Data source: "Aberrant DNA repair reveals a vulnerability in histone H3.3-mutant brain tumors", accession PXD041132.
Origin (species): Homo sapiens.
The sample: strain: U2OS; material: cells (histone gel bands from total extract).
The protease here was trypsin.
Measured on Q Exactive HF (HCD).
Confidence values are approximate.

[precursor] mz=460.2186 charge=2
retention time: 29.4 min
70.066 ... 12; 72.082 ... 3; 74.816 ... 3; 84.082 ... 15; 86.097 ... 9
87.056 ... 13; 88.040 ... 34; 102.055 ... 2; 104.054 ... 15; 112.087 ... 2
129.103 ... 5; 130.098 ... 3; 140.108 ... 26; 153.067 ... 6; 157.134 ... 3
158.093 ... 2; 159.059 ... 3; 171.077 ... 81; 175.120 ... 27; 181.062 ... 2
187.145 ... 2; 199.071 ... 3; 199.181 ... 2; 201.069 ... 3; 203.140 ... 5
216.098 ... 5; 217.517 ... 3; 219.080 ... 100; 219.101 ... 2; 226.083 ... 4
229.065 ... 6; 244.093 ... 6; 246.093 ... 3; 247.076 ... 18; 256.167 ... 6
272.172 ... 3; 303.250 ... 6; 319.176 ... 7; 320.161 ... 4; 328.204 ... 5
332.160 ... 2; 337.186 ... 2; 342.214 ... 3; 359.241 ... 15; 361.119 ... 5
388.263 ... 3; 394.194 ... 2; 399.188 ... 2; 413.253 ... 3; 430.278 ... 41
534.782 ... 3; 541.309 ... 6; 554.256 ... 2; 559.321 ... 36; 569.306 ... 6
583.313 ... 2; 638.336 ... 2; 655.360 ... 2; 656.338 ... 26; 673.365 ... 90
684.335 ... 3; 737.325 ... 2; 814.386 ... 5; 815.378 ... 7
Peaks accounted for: 175.120 [y1 +R] | 359.241 [y2 +K[Propionyl]] | 430.278 [y3 +A] | 559.321 [y4 +E] | 673.365 [y5 +N] | 337.186 [y5^2+] | 247.076 [b2 +DM] | 361.119 [b3 +N] | 158.093 [y1-17] | 342.214 [y2-17] | 413.253 [y3-17] | 541.309 [y4-18] | 655.360 [y5-18] | 656.338 [y5-17] | 394.194 [y6-17^2+] | 229.065 [b2-18] | 88.040 [a1] | 219.080 [a2] | 216.098 [internal NE-28] | 226.083 [internal NE-18] | 244.093 [internal NE] | 246.093 [internal MN] | 256.167 [internal AK[Propionyl]] | 87.056 [imm(N)] | 102.055 [imm(E)] | 104.054 [imm(M)] | 112.087 [imm(R-17)]
Proposed peptides:
  DMNEAK[Propionyl]R [90%]
Elemental formula: C36H62N12O14S | Mass error: -0.3 ppm | Protein: NADH dehydrogenase [ubiquinone] 1 alpha subcomplex subunit 6 (NDUFA6, P56556) | Precursor neutral mass: 918.423 Da